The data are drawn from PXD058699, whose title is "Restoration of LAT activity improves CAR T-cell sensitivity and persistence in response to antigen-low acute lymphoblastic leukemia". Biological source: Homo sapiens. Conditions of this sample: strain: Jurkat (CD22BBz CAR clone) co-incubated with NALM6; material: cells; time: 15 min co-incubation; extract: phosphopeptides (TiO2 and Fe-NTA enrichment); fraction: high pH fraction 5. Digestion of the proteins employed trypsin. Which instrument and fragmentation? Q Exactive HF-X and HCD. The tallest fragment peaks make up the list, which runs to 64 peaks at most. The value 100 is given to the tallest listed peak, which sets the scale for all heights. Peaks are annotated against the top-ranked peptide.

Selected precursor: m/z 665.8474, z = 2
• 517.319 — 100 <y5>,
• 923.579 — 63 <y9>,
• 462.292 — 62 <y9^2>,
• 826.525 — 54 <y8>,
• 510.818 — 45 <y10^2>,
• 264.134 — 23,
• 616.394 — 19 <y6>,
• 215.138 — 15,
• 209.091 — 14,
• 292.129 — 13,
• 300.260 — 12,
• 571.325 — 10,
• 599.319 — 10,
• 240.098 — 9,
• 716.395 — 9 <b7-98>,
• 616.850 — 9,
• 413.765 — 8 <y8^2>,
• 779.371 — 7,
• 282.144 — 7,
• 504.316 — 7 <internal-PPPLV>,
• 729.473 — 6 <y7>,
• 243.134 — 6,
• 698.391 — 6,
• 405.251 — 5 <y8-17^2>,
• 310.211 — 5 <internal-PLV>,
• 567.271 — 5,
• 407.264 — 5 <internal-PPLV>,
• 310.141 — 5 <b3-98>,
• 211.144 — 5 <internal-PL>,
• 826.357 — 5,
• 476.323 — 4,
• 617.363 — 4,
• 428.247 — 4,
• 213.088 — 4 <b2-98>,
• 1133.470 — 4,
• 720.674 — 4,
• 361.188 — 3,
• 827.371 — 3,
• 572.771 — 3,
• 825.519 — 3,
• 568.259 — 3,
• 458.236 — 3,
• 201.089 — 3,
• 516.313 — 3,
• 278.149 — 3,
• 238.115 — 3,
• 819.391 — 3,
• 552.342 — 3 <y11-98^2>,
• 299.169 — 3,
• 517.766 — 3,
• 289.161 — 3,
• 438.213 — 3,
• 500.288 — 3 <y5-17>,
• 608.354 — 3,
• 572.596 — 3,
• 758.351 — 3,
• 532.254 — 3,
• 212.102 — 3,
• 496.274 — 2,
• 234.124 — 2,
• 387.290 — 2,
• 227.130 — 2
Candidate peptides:
1. ET[Phospho]PPPLVPPAAR[Label:13C(6)] - 0.99
Mods: phosphorylation on T2 and a heavy SILAC label on R12 | Calculated monoisotopic mass: 1329.6789 Da | Precursor error: +1.0 ppm | Bonds covered: 6 of 11 | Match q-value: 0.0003 | Source protein: Methylosome protein WDR77 (WDR77, Q9BQA1) | Taxon: Homo sapiens